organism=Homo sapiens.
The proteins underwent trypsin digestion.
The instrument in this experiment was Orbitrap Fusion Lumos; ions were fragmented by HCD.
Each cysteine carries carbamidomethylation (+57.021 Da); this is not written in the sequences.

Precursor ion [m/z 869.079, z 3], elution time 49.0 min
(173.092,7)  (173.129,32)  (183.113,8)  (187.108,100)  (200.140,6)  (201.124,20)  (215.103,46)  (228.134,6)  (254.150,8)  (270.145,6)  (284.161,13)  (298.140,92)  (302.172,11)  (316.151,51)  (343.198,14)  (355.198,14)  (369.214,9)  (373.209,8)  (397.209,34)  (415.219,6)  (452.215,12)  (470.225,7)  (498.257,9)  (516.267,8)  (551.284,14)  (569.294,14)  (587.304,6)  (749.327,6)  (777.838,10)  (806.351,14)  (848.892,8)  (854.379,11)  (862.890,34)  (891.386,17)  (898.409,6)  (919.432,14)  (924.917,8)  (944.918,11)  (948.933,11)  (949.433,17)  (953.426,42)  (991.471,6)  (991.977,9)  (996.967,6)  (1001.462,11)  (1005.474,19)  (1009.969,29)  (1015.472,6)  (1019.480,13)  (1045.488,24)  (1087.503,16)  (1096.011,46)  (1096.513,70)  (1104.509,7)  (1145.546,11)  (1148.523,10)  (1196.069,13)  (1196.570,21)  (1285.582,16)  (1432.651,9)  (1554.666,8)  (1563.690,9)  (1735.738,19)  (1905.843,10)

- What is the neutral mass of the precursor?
  That works out to 2604.215 Da: (m/z − 1.00728) × 3.

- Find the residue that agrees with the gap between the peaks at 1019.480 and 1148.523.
  With a residue mass of 129.043, glutamate (E) matches the gap of 129.043.

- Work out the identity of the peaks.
  891.386 is y7, 1019.480 is y8 +K, 1148.523 is y9 +E, 1285.582 is y10 +H, 1432.651 is y11 +F, 1563.690 is y12 +M, 1735.738 is y14 +GD, 924.917 is y15 2+ +I, 1905.843 is y16 +G, 953.426 is y16 2+, 1009.969 is y17 2+ +I, 1045.488 is y18 2+ +A, 1096.011 is y19 2+ +T, 1145.546 is y20 2+ +V, 1196.069 is y21 2+ +T, 215.103 is b2 +DV, 316.151 is b3 +T, 415.219 is b4 +V, 516.267 is b5 +T, 587.304 is b6 +A, 1001.462 is y8-H2O, 944.918 is y16-NH3 2+, 1087.503 is y19-NH3 2+, 298.140 is b3-H2O, 397.209 is b4-H2O, 498.257 is b5-H2O, 569.294 is b6-H2O, 187.108 is a2, 173.092 is int TA, 173.129 is int VT-CO, 183.113 is int VT-H2O, 200.140 is int NL-CO, 201.124 is int VT, 228.134 is int NL, 284.161 is int TVT-H2O, 302.172 is int TVT, 343.198 is int TAIG, 373.209 is int TVTA, 1096.513 is y19 2+ 13C, 1196.570 is y21 2+ 13C

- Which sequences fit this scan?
  DVTVTAIGIGDMFHEKHESENLY
P(correct): 0.99

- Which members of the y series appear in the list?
  y7, y8, y9, y10, y11, y12, y14, y15, y16, y17, y18, y19, y20 and y21.

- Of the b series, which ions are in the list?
  b2, b3, b4, b5 and b6.

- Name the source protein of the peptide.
  Collagen alpha-2(VI) chain (COL6A2, P12110), residues 751 to 773.